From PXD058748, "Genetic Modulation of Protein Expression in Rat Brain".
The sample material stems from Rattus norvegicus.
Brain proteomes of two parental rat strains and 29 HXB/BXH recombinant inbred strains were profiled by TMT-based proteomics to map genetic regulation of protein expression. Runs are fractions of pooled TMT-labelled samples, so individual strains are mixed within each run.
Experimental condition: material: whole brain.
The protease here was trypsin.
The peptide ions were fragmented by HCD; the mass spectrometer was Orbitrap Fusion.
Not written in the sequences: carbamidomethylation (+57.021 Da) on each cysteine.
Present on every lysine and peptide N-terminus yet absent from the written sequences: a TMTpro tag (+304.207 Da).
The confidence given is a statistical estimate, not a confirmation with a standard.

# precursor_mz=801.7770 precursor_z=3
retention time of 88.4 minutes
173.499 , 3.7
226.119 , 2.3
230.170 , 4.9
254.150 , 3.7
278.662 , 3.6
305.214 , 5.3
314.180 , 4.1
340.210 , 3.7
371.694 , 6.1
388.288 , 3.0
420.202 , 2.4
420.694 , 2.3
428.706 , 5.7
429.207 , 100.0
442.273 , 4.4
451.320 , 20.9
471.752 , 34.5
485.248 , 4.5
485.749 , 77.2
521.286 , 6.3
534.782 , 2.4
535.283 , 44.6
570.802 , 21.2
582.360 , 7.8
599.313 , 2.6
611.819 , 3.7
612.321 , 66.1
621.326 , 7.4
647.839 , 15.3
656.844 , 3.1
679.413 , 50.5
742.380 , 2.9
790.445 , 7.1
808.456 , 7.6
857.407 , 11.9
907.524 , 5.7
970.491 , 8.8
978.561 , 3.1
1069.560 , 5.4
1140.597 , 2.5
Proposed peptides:
- HNADDIVATALAVEPMK | 0.99
Calculated mass: 2402.3125 Da
Precursor mass error: -1.4 ppm
Bond coverage: 16 of 16
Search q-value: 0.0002
Measured neutral mass: 2402.309 Da
Matched peaks:
429.207: b5++
485.749: b6++
612.321: b9-H2O++
679.413: y3+
535.283: b7++
570.802: b8++
451.320: y1+
647.839: b10-H2O++
857.407: b5+
970.491: b6+
582.360: y2+
808.456: y4+
621.326: b9++
790.445: y4-H2O+
371.694: b4++
907.524: y5+
1069.560: b7+
305.214: tag ion
442.273: b1+
314.180: b3++
340.210: y3++
278.662: b2++
656.844: b10++
978.561: y6+
742.380: b4+
1140.597: b8+
420.202: b5-H2O++
420.694: b5-NH3++